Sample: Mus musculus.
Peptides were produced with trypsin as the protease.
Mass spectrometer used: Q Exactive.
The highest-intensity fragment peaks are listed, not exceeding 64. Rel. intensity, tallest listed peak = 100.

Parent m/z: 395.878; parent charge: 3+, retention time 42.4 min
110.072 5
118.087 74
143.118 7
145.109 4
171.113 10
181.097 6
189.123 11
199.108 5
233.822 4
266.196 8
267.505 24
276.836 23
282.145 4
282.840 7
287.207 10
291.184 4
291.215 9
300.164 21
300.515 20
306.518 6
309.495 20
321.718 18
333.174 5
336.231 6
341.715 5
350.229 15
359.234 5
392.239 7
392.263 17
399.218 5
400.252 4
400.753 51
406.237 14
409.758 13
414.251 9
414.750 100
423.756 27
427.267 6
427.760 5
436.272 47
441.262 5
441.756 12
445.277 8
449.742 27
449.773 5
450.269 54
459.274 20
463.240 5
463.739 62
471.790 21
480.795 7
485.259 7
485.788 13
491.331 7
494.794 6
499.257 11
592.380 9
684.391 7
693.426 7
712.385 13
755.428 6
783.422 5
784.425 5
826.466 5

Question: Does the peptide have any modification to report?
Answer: Yes, the peptide bears an iTRAQ 4-plex tag on the N-terminus, an iTRAQ 4-plex tag on K1 and phosphorylation on S3.

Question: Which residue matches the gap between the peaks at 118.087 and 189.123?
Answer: Between the peaks lies a gap of 71.036, matching alanine (A), for which the residue mass is 71.037.

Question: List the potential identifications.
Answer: [+144.1021]-K[+144.1021]RS[+79.9663]GEAAV
Confidence: almost certain

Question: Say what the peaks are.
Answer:
* 118.087 = y1+
* 145.109 = intact tag
* 171.113 = y2-H2O+
* 189.123 = y2+
* 287.207 = b2++
* 321.718 = b3-H3PO4++
* 350.229 = b4-H3PO4++
* 399.218 = b4++
* 414.750 = b5-H3PO4++
* 450.269 = b6-H3PO4++
* 463.739 = b5++
* 485.788 = b7-H3PO4++
* 499.257 = b6++

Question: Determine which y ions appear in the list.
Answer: y1 and y2.

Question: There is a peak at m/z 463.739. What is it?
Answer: mz=463.739; ion=b5++; description=the first 5 residues (KRSGE), charge 2+